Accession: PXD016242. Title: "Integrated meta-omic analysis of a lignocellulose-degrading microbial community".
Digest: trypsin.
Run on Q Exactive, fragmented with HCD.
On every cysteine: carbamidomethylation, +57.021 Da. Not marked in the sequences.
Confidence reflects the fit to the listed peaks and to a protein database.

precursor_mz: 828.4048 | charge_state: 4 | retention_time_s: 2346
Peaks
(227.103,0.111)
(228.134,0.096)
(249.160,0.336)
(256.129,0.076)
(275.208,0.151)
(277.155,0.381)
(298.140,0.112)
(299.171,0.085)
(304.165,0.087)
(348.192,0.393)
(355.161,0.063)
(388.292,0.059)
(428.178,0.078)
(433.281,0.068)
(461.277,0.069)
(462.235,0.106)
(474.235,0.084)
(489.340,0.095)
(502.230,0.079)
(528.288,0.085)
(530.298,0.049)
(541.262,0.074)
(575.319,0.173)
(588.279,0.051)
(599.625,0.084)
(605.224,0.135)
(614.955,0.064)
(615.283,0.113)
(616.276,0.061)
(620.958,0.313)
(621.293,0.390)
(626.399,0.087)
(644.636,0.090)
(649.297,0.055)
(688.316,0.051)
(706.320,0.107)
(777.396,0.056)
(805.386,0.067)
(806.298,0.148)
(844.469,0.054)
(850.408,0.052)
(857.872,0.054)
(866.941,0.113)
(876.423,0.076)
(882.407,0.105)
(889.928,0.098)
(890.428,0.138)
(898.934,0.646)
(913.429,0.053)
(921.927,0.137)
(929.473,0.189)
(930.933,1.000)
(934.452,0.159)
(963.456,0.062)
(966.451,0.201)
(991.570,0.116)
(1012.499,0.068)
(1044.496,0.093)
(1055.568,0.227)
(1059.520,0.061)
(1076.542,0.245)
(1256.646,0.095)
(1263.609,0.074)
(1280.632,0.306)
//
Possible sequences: {"LYAINPEAGFFGVAPGTSM(ox)DSNPNAM(ox)HTIKK": "99%"}
Modifications: oxidation on M19 and oxidation on M26; Molecular formula: C146H224N38O46S2; Monoisotopic mass: 3309.5798 Da; Mass error: +3.1 ppm; Intensity explained: 82%; Cleavages seen: 18 of 30; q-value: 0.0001; Species: Acetivibrio thermocellus; Measured neutral mass: 3309.590 Da; Residues whose order the peaks leave open: L1-Y2, P6-G9, G16-D20, S21-N22, P23-N24, A25-M26
Marked peaks:
227.10,PE internal
228.13,IN internal
249.16,a2+
256.13,PGT internal
275.21,y2+
277.16,b2+
298.14,PEA internal
299.17,AIN internal
304.17,FGV internal
348.19,b3+
355.16,PEAG internal
388.29,y3+
433.28,a4+
461.28,b4+
462.24,YAIN internal
489.34,y4+
502.23,PEAGF internal
528.29,y9++
575.32,b5+
605.22,PGTSM(ox)D internal
620.96,y17+++
621.29,y17+++ isotope
626.40,y5+
644.64,y18+++
649.30,PEAGFF internal
844.47,y7+
850.41,y16-CH4SO++
882.41,y16++
898.93,y17-CH4SO++
921.93,y17-H2O++
929.47,b9+
930.93,y17++
934.45,y18-CH4SO++
966.45,y18++
991.57,y9-CH4SO+
1012.50,y20-CH4SO++
1044.50,y20++
1055.57,y9+
1059.52,b10-NH3+
1076.54,b10+
1256.65,y11+
1263.61,b12-NH3+
1280.63,b12+